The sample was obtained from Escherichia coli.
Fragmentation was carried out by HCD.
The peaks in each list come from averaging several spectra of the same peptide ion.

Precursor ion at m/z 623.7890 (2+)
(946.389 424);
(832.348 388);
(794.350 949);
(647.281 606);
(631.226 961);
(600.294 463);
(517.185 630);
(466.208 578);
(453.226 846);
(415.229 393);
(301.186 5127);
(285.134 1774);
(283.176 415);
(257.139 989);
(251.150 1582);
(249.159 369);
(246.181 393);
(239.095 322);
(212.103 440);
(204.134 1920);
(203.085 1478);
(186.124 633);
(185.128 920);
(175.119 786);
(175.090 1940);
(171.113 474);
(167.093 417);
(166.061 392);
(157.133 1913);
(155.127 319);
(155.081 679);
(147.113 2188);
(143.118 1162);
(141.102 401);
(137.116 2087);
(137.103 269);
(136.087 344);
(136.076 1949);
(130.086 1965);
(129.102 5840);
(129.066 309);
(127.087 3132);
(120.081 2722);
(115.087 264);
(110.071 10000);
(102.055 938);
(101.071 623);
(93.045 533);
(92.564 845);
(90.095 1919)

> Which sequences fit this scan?
AMLHFCENPGK
Confidence: confident, 99%
Alternatives: n/a

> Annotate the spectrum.
102.055 -> immonium E | 110.071 -> immonium H | 120.081 -> immonium F | 127.087 -> PG-CO internal | 129.102 -> y1-H2O | 130.086 -> y1-NH3 | 147.113 -> y1 | 155.081 -> PG internal | 175.090 -> a2 | 186.124 -> y2-H2O | 203.085 -> b2 | 204.134 -> y2 | 212.103 -> NP internal | 251.150 -> LH internal | 257.139 -> HF-CO internal | 283.176 -> y3-H2O | 285.134 -> HF internal | 301.186 -> y3 | 415.229 -> y4 | 453.226 -> b4 | 466.208 -> y8++ | 517.185 -> HFCE internal | 600.294 -> b5 | 647.281 -> y6 | 794.350 -> y7 | 832.348 -> b7 | 946.389 -> b8

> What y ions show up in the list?
y1, y2, y3, y4, y6, y7 and y8.

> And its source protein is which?
Aerobic respiration control protein ArcA (arcA, P0A9Q1), residues 168 to 178.

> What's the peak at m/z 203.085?
The peak at m/z 203.085 is assigned to b2, which represents the first 2 residues (AM), charge 1+.

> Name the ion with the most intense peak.
m/z 110.071 is due to immonium H, that is, the immonium ion of histidine.